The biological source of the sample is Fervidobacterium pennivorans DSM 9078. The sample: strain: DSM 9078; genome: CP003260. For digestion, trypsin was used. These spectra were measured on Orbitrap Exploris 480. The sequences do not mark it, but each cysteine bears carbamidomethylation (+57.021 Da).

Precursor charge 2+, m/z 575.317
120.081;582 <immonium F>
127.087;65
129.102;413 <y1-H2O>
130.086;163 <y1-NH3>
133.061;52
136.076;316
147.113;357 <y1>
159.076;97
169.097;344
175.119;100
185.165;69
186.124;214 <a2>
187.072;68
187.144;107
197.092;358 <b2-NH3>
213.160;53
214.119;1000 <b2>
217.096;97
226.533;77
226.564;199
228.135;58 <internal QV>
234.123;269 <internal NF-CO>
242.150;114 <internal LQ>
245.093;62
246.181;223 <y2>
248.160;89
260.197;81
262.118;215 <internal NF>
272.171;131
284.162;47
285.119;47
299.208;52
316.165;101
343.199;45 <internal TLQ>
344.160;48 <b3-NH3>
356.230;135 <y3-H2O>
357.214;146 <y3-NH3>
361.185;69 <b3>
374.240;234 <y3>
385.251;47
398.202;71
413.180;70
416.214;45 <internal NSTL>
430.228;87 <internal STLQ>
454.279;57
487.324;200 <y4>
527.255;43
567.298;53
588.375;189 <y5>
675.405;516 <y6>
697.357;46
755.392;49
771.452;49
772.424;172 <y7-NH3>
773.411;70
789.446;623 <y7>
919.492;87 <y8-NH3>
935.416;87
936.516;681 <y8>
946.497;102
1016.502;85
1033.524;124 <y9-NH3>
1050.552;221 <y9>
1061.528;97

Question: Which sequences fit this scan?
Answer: VNFNSTLQVK
Chance of being right: 99%

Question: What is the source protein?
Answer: Fervidolysin (fls, Q93LQ6), residues 580 to 589.

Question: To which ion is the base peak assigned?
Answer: Assignment for m/z 214.119: b2, i.e. the first 2 residues (VN), charge 1+.